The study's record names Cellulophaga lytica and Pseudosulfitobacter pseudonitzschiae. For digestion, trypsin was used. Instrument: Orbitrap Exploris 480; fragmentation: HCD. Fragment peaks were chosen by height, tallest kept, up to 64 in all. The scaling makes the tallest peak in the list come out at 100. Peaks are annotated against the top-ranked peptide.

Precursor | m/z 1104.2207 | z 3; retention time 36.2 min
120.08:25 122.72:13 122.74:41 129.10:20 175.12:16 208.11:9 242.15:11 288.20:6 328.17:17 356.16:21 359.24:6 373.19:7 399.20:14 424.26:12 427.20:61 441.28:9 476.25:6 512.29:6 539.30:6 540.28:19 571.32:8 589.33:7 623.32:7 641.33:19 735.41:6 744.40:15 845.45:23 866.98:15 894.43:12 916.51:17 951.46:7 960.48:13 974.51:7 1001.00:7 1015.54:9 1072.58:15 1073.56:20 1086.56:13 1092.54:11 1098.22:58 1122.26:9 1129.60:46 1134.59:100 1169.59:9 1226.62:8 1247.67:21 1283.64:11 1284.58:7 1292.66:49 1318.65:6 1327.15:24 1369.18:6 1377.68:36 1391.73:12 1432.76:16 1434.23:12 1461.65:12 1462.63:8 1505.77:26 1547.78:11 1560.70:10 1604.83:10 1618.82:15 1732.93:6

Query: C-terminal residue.
R (arginine).

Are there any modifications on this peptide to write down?
No, none to report.

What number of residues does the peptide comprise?
Residue count: 31.

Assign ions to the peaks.
ion	m/z
b4-NH3	427.20
parent-H2O(3+)	1098.22
y13	1292.66
y12	1129.60
y26(2+)	1377.68
y15	1505.77
F immonium	120.08
y25(2+)	1327.15
y8	845.45
b3-NH3	356.16
b6-NH3	641.33
b5-NH3	540.28
y18(2+)	916.51
y1	175.12
y11	1072.58
y17(2+)	866.98
y7	744.40
b16-H2O(2+)	894.43
y14	1391.73
b13-H2O	1461.65
y27(2+)	1434.23
y24(2+)	1283.64
b14-H2O	1560.70
y16	1604.83
y10	1015.54
internal VKVN	441.28
b2-H2O	208.11
y23(2+)	1226.62
b13-NH3	1462.63
b18-H2O(2+)	1001.00
b3	373.19
b17-H2O(2+)	951.46
y3	359.24
b5-H2O	539.30
y25-NH3(2+)	1318.65
y26-NH3(2+)	1369.18
y17	1732.93
y2	288.20
internal VNVY	476.25

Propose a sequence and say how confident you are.
QPFALTSNDENFDVKVNVYGGGITGQAEAIR (very strong)

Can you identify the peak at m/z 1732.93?
That peak, m/z 1732.93, is y17: the last 17 residues (KVNVYGGGITGQAEAIR), charge 1+.